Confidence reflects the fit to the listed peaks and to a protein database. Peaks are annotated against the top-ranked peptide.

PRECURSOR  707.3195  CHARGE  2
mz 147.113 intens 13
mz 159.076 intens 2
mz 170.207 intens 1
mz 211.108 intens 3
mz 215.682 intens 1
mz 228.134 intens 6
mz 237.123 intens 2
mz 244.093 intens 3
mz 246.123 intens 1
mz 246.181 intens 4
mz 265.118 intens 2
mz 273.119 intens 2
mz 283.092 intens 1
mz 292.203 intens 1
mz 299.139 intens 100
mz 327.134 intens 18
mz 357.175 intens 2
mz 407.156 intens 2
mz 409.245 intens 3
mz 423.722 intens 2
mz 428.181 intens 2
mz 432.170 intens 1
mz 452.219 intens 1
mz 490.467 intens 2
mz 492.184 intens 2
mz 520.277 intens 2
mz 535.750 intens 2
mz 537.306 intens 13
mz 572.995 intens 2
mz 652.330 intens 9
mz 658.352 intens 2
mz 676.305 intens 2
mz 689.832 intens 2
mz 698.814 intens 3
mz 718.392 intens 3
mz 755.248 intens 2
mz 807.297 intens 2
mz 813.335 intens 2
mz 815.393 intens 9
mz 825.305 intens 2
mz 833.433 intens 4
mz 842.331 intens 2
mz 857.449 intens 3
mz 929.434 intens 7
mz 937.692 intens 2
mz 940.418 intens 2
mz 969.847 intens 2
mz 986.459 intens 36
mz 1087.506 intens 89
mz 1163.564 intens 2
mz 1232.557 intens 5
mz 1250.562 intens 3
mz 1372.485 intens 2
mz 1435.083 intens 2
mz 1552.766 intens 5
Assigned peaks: 147.113 = y1 | 246.181 = y2 | 409.245 = y3 | 537.306 = y4 | 652.330 = y5 | 815.393 = y6 | 929.434 = y7 | 986.459 = y8 | 1087.506 = y9 | 1250.562 = y10 | 327.134 = b2 | 428.181 = b3 | 520.277 = y4-NH3 | 1232.557 = y10-H2O | 299.139 = a2 | 159.076 = TG internal | 237.123 = YT-CO internal | 244.093 = DQ internal | 265.118 = YT internal | 273.119 = TGN internal | 407.156 = YDQ internal
Likeliest peptide: YYTGNYDQYVK
Confidence in the match: 99%
Elemental formula: C66H88N14O21
Calculated monoisotopic mass: 1412.6248 Da
Precursor error: -0.3 ppm
Explained intensity: 82%
Cleavages seen: 10 of 10
Protein's organism: Mus musculus
Measured neutral mass: 1412.624 Da
Residues whose order the peaks leave open: none

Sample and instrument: Source species: Mus musculus. Sample details: material: RNA pull-down eluate from differentiated neuronal cell lysate; extract: desthiobiotinylated RNA affinity purification. Enzyme used for proteolysis: trypsin. Analysis was carried out on Q Exactive HF. Peaks come from MaxQuant's processed lists, in which most multiply charged fragments are given as 1+.